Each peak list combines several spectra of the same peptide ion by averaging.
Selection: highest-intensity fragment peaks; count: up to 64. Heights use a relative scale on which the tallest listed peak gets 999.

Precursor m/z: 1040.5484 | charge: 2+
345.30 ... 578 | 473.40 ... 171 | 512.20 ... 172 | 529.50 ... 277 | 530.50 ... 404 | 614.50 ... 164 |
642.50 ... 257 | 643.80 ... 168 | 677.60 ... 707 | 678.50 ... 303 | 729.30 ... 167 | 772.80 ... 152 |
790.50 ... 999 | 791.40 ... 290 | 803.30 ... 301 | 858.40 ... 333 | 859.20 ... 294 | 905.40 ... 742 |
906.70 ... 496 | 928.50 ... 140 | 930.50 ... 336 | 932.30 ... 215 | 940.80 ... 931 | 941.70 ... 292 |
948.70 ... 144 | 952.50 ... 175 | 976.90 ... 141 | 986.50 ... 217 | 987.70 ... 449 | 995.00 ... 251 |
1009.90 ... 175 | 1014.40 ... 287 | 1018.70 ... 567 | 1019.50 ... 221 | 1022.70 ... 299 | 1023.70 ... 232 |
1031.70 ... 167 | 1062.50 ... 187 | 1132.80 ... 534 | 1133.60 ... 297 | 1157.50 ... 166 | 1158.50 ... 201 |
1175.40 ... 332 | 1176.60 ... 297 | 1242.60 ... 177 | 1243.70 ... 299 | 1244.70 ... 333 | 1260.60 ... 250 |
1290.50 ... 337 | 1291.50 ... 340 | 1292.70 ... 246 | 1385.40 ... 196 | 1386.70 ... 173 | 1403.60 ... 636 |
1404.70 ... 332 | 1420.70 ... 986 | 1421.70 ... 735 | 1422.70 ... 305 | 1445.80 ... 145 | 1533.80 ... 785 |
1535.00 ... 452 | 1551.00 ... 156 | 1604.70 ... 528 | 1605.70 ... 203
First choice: TVFQALC[+57.0215]QNIDIFGKPTK [99%]
Mods: carbamidomethylation on C7; Intensity explained: 69%; Organism: Schizosaccharomyces pombe
Explained peaks: [(790.50, "y7"), (1420.70, "y12"), (940.80, "y16^2+"), (1533.80, "y13"), (905.40, "y8"), (1421.70, "y12 M+1"), (677.60, "y6"), (1403.60, "b12"), (345.30, "y3"), (1018.70, "y9"), (1132.80, "y10"), (1604.70, "y14"), (1535.00, "y13 M+1"), (530.50, "y5"), (1291.50, "b11 M+1"), (1290.50, "b11"), (930.50, "b8-H2O"), (1404.70, "b12 M+1"), (1175.40, "b10"), (678.50, "y6 M+1"), (803.30, "b7-NH3 or y14^2+"), (1243.70, "y11-NH3"), (1176.60, "b10 M+1"), (791.40, "y7 M+1"), (642.50, "b6-H2O"), (1260.60, "y11"), (1605.70, "y14 M+1"), (1158.50, "b10-NH3"), (1062.50, "b9"), (1242.60, "y11-H2O"), (1386.70, "b12-NH3"), (473.40, "y4"), (1031.70, "prec-H2O^2+"), (1157.50, "b10-H2O"), (1551.00, "b13"), (948.70, "b8")]

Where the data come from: Sample from Schizosaccharomyces pombe. Fragmentation type: CID. MS2 resolution: low (0.5 m/z tolerance).